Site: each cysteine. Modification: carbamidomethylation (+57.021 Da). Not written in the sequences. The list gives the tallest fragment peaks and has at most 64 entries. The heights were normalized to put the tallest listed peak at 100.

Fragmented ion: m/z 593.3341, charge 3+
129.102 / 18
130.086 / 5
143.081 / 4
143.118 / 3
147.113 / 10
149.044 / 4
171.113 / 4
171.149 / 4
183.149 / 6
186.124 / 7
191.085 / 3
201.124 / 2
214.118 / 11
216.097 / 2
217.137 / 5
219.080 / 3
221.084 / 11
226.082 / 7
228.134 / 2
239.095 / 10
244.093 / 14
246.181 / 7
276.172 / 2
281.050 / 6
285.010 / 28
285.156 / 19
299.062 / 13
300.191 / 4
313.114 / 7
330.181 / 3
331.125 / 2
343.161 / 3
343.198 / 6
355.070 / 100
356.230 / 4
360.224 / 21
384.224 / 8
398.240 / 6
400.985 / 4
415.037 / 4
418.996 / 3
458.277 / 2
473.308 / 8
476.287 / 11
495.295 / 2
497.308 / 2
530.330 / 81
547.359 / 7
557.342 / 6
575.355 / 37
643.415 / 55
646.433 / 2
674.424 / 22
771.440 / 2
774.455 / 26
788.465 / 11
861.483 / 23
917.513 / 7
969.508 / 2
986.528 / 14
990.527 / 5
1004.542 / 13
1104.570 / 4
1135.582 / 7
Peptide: KFTVVVNESMLGINVK
Certainty: 99%
Mods: none
Chemical formula: C80H136N20O23S
Theoretical neutral mass: 1776.9808 Da
Precursor mass error: -0.2 ppm
Cleavages seen: 13 of 15
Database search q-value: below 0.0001
Taxon: Nitrososphaera viennensis
Observed mass: 1776.980 Da
Annotated peaks: y1 at 147.113, y2 at 246.181, y3 at 360.224, y4 at 473.308, y5 at 530.330, y6 at 643.415, y7 at 774.455, y8 at 861.483, y9 at 990.527, y10 at 1104.570, b2 at 276.172, b4 at 476.287, b5 at 575.355, b6 at 674.424, b7 at 788.465, b8 at 917.513, b9 at 1004.542, b10 at 1135.582, y1-18 at 129.102, y1-17 at 130.086, y3-17 at 343.198, b4-18 at 458.277, b5-18 at 557.342, b7-17 at 771.440, b9-18 at 986.528, a5 at 547.359, a6 at 646.433, int(LG-28) at 143.118, int(LG) at 171.113, int(VN-28) at 186.124, int(SM-28) at 191.085, int(TV) at 201.124, int(VN) at 214.118, int(NE-28) at 216.097, int(SM) at 219.080, int(NE-18) at 226.082, int(IN) at 228.134, int(NE) at 244.093, int(GIN) at 285.156, int(TVV) at 300.191, int(NES-18) at 313.114, int(NES) at 331.125, int(VNE) at 343.161, int(GINV) at 384.224, int(LGIN) at 398.240

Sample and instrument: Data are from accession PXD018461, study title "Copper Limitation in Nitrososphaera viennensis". The biological material was derived from Nitrososphaera viennensis EN76. The sample: strain: EN76; material: cells; treatment: copper limitation (TETA chelator); time: 13 days; extract: TRIzol protein extract. Enzymatic digestion was performed using trypsin. The instrument in this experiment was Q Exactive Plus. The peak lists were processed by MaxQuant, which moves fragments of known charge to their 1+ m/z.